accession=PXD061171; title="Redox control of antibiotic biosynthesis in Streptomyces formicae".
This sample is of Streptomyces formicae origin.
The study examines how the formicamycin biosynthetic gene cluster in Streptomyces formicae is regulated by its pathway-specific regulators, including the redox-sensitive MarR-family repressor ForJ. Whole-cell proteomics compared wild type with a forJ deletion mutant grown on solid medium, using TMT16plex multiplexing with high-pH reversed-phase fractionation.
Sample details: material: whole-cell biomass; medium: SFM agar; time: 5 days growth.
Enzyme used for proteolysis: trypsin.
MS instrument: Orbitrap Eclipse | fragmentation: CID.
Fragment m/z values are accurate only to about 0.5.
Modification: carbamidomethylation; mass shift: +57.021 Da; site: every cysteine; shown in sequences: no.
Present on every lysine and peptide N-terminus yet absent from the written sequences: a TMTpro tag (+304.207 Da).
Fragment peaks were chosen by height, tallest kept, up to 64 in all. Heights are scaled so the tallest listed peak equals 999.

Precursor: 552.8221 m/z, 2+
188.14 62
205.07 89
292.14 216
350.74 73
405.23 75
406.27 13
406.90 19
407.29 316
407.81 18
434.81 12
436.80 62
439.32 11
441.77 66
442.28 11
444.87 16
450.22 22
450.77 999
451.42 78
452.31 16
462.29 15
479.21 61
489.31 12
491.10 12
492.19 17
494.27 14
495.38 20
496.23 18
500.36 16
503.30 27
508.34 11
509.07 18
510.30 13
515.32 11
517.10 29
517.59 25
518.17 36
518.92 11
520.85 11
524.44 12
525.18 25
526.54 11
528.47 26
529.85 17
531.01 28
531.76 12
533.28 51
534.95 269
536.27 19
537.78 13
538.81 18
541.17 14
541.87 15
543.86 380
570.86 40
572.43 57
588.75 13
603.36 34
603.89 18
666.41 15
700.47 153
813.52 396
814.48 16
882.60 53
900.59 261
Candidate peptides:
- GPIQLSW | probable
Calculated monoisotopic mass: 1103.6300 Da
Precursor error: -0.3 ppm
Explained intensity: 39%
Bonds covered: 4 of 6
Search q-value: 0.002
Neutral mass: 1103.630 Da
Specificity: one end was not made by the enzyme
Residues whose order the peaks leave open: G1-I3
Annotation: b5 at 813.52 | precursor-H2O++ at 543.86 | b6 at 900.59 | y2 at 292.14 | b4 at 700.47 | y1 at 205.07 | y3 at 405.23 | b3 at 572.43 | b6-H2O at 882.60 | y4 at 533.28 | b5 isotope at 814.48 | y3 isotope at 406.27